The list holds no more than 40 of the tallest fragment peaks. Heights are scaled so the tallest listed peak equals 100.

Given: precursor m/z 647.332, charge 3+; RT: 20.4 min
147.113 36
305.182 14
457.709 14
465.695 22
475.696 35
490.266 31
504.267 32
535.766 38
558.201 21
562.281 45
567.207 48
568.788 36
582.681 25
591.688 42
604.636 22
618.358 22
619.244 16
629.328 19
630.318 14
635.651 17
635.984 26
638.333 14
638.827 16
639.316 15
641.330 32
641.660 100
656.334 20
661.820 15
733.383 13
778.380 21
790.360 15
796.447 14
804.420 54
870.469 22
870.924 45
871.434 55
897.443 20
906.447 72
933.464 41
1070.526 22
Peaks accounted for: 147.11 (y1), 305.18 (y3), 490.27 (y5), 618.36 (y6), 733.38 (y7), 804.42 (y8), 933.46 (y9), 1070.53 (y10), 535.77 (y10(2+)), 656.33 (y12(2+)), 870.92 (y16(2+)), 906.45 (y17(2+)), 604.64 (y17(3+)), 629.33 (b6), 870.47 (b8), 504.27 (b9(2+)), 568.79 (b10(2+)), 661.82 (b12(2+)), 897.44 (b17(2+)), 641.33 (precursor-H2O(3+)), 641.66 (precursor-NH3(3+))
Candidate: KAGKEDIQHEADKANGTK (prob. 99%)
Mods: none | Calculated monoisotopic mass: 1938.9759 Da | Share of listed intensity explained: 60%

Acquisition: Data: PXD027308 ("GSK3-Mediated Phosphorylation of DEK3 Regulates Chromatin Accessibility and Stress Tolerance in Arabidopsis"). The sample was sourced from Arabidopsis thaliana. Recorded for this sample: material: seedling nuclei; time: 10 days old; genotype: DEK3-GFP wild type; treatment: GFP immunoprecipitation; extract: anti-GFP pull-down of cross-linked nuclear extract. The protease used was trypsin. The peptide ions were fragmented by HCD; the mass spectrometer was Q Exactive.